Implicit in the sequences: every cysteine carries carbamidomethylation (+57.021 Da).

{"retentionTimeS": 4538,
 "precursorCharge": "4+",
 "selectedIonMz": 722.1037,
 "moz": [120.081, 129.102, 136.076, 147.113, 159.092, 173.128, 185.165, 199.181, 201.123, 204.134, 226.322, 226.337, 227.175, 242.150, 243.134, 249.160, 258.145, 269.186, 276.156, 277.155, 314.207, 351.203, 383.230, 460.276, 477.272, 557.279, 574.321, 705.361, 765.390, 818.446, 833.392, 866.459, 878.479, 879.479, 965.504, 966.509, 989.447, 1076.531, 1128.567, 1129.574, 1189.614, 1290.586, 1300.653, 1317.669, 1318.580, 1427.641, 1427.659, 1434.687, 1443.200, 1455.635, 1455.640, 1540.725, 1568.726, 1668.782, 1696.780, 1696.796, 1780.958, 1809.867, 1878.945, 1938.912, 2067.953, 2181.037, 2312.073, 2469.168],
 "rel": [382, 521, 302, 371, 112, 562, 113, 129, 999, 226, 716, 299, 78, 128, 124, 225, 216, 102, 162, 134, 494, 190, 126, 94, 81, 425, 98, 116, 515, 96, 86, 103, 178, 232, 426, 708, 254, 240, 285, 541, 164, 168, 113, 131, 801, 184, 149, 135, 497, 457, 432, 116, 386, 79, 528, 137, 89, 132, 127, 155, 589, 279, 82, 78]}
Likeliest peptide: RREDSMVDNSQHLQIEELMNALEK
Reliability: 99%
Other possibilities: none found
Share of listed intensity explained: 44%
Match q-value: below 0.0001
Source protein: ELKS/RAB6-interacting/CAST family member 2 (Erc2, A0A8I6AK27)
Organism: Rattus norvegicus
Residues the ladder does not order: R1-D4, S5-D8, N9-Q11, A21-L22
Assignments:
m/z 129.10: y1-18
m/z 147.11: y1
m/z 258.15: y2-18
m/z 276.16: y2
m/z 460.28: y4
m/z 557.28: b4
m/z 574.32: y5
m/z 705.36: y6
m/z 818.45: y7
m/z 989.45: b8
m/z 1076.53: y9
m/z 1189.61: y10
m/z 1290.59: a11
m/z 1300.65: y11-17
m/z 1317.67: y11
m/z 1318.58: b11
m/z 1427.64: a12
m/z 1443.20: precursor^2
m/z 1455.64: b12
m/z 1540.73: a13
m/z 1568.73: b13
m/z 1668.78: a14
m/z 1696.78: b14
m/z 1809.87: b15
m/z 1878.95: y16-18
m/z 1938.91: b16
m/z 2067.95: b17
m/z 2181.04: b18
m/z 2312.07: b19

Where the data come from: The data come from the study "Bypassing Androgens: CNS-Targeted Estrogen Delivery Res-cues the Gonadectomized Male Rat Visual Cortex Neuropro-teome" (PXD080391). Sample from Rattus norvegicus. Sample conditions: strain: Brown Norway; material: visual cortex; treatment: orchiectomy. Proteolysis: trypsin. The mass spectrometer was Orbitrap Exploris 480.